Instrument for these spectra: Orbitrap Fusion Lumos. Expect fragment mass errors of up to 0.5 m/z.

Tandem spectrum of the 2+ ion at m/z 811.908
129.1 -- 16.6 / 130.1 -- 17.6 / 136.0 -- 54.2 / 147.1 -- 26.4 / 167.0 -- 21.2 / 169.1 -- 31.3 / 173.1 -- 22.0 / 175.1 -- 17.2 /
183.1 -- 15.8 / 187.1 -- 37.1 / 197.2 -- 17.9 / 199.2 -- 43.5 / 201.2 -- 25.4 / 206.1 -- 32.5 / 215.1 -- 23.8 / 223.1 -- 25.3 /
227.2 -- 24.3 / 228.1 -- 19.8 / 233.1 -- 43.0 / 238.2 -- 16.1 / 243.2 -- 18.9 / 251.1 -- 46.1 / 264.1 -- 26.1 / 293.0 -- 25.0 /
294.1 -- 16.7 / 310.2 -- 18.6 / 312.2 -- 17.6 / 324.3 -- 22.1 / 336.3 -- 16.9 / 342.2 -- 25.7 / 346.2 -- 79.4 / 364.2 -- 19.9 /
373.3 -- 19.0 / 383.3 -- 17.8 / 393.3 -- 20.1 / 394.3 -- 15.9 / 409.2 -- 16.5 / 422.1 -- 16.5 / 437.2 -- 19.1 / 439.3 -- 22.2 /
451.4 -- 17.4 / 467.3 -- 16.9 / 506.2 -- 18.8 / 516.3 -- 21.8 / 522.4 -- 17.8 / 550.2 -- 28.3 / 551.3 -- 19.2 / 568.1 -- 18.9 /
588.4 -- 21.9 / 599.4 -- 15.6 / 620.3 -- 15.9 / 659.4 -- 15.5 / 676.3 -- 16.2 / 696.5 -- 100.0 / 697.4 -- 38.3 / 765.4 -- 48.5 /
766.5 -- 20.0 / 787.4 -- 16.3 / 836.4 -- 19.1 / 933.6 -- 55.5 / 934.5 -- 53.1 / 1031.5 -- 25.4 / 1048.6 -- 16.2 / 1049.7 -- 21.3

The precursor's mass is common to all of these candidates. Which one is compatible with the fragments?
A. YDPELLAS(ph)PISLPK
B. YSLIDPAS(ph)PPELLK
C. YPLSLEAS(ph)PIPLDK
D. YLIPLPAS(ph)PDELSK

It's B: YSLIDPAS(ph)PPELLK. Matched ions (b and y): 1 for A, 10 for B, 2 for C and 2 for D.

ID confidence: 0.99
Annotated peaks: 696.5 -> y6, 346.2 -> b3-H2O, 933.6 -> y9-H3PO4, 765.4 -> y7-H3PO4, 251.1 -> b2, 233.1 -> b2-H2O, 697.4 -> y6 iso1, 147.1 -> y1, 1031.5 -> y9, 223.1 -> a2, 516.3 -> y9++, 766.5 -> y7-H3PO4 iso1, 364.2 -> b3, 836.4 -> y8-H3PO4, 373.3 -> y3, 243.2 -> y2-NH3, 130.1 -> y1-NH3, 336.3 -> a3, 129.1 -> y1-H2O, 1048.6 -> y10-H3PO4, 599.4 -> y5